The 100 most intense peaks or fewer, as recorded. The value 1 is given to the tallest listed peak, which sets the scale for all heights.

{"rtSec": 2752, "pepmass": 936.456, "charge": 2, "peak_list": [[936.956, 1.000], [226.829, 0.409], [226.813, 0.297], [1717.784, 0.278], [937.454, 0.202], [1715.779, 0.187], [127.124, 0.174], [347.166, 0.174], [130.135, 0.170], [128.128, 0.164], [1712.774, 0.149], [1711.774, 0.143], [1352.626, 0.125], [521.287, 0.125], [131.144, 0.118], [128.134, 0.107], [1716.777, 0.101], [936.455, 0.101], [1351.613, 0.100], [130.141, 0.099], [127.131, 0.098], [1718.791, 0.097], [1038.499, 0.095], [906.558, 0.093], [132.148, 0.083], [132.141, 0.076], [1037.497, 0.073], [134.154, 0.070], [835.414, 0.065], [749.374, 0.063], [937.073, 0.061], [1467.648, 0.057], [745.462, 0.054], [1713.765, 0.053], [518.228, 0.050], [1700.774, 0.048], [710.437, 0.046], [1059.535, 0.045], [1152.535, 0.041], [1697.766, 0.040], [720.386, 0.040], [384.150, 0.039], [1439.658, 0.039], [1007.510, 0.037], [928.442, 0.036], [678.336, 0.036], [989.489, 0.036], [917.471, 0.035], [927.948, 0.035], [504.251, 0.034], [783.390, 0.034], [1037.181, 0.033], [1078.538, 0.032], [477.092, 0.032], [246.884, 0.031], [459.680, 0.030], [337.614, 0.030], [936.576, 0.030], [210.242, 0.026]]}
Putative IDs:
* (+304.21)-TDAQN(+0.98)TAAYIGNGDR [99%]
PTMs: a TMTpro tag on the N-terminus and deamidation on N5
Calculated monoisotopic mass: 1870.8982 Da
Backbone bonds with an ion: 8 of 14
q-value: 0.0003
Order not shown by the fragments: T1-D2, A3-Q4, T6-A7, Y9-I10, G11-N12, G13-D14
Explained peaks:
mz,ion
347.166,y3
518.228,y5
1037.497,y10
1152.535,y11
1351.613,y13
521.287,b2
720.386,b4
835.414,b5
1007.510,b7
1078.538,b8
1697.766,b14
989.489,b7-18
927.948,p-17^2
936.455,p^2
127.124,reporter ion
127.131,reporter ion
128.128,reporter ion
128.134,reporter ion
130.135,reporter ion
130.141,reporter ion
131.144,reporter ion
132.141,reporter ion
132.148,reporter ion
134.154,reporter ion
928.442,p-17^2 13C
1038.499,y10 13C
1352.626,y13 13C

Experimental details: Digestion: trypsin. Acquired on Orbitrap Fusion Lumos.